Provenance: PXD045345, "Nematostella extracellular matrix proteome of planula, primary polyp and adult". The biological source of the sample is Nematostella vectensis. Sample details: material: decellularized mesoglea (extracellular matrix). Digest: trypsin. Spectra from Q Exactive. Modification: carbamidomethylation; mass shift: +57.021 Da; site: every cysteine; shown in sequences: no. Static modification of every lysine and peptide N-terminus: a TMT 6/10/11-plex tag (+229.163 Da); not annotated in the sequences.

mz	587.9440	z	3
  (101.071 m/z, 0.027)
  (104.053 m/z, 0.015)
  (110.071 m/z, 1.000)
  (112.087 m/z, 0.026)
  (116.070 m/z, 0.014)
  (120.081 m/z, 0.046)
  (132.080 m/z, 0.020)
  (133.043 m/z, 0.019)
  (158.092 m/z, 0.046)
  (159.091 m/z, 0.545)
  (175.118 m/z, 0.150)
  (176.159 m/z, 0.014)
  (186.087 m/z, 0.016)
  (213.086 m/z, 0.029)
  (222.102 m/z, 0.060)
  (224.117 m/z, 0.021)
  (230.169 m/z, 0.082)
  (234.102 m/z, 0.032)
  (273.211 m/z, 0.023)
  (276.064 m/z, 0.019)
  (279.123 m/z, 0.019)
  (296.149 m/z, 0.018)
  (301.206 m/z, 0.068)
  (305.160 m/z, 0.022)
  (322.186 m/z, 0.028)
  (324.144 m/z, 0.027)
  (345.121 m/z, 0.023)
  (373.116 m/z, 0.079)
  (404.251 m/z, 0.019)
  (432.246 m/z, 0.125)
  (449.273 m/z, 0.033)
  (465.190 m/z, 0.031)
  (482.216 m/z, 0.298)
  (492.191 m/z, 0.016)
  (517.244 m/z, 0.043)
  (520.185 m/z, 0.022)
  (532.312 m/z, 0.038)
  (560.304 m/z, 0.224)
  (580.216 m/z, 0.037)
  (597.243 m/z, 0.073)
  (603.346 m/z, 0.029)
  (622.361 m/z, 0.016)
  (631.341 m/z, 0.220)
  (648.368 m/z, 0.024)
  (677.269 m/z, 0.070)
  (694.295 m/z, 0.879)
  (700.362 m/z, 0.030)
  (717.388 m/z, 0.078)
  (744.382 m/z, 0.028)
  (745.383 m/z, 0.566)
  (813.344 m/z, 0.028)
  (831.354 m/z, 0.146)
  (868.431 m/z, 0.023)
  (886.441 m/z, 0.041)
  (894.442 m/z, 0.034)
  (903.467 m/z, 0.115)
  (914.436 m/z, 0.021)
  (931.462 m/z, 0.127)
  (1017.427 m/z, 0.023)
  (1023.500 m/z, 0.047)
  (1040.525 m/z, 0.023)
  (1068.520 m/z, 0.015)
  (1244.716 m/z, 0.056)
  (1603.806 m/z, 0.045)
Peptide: AMQANWHPDCFR (very high, 99%)
PTMs: only the fixed ones
Elemental formula: C74[13C]4H113N22[15N]O20S2
Calculated mass: 1760.8078 Da
Error: +1.3 ppm
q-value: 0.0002
From protein: LIM domain-containing protein (NEMVEDRAFT_v1g160257, A7RLT9)
Location: 96-107
Neutral mass: 1760.810 Da
Order taken from the database: none
Peak assignments: 175.12 [y1] | 322.19 [y2] | 482.22 [y3] | 597.24 [y4] | 694.30 [y5] | 831.35 [y6] | 1017.43 [y7] | 301.21 [b1] | 432.25 [b2] | 560.30 [b3] | 631.34 [b4] | 745.38 [b5] | 931.46 [b6] | 1068.52 [b7] | 158.09 [y1-NH3] | 305.16 [y2-NH3] | 465.19 [y3-NH3] | 580.22 [y4-NH3] | 677.27 [y5-NH3] | 813.34 [y6-H2O] | 914.44 [b6-NH3] | 273.21 [a1] | 404.25 [a2] | 532.31 [a3] | 603.35 [a4] | 717.39 [a5] | 903.47 [a6] | 1040.53 [a7] | 186.09 [int. AN] | 213.09 [int. PD] | 276.06 [int. DC] | 296.15 [int. WH-CO] | 324.14 [int. WH] | 373.12 [int. PDC] | 520.19 [int. PDCF] | 101.07 [imm Q] | 104.05 [imm M] | 110.07 [imm H] | 112.09 [imm R-NH3] | 120.08 [imm F] | 133.04 [imm C(cam)] | 159.09 [imm W] | 230.17 [tag ion]